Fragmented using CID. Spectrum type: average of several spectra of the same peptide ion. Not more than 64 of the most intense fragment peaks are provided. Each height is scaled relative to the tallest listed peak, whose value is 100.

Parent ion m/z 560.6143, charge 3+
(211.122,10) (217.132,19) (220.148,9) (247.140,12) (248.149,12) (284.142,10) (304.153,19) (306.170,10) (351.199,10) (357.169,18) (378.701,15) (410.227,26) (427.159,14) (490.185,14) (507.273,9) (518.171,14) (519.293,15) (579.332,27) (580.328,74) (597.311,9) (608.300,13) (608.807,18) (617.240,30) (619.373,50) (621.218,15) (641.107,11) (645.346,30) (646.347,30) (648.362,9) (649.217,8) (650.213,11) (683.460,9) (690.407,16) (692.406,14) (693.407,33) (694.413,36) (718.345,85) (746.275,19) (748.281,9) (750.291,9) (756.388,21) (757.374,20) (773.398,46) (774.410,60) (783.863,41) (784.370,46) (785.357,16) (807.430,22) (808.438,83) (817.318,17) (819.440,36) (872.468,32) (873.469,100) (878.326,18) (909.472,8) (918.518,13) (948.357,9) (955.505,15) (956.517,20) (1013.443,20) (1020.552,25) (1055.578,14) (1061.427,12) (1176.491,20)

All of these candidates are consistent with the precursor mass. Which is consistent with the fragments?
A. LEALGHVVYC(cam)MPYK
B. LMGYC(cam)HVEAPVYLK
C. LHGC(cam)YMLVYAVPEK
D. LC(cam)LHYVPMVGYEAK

The answer is B. Matched b and y ion counts: 3 for A, 10 for B, 2 for C and 2 for D.

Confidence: 99%
Annotation: 217.132 a2+ | 284.142 b3-H2O+ | 410.227 y7++ | 518.171 internal GYC(cam)H | 519.293 y9-H2O++ | 608.300 y10++ | 608.807 y10++ M+1 | 619.373 y5+ | 690.407 y6+ | 718.345 y12++ | 783.863 y13++ | 784.370 y13++ M+1 | 819.440 y7+ | 918.518 y8+ | 1055.578 y9+ | 1061.427 b9+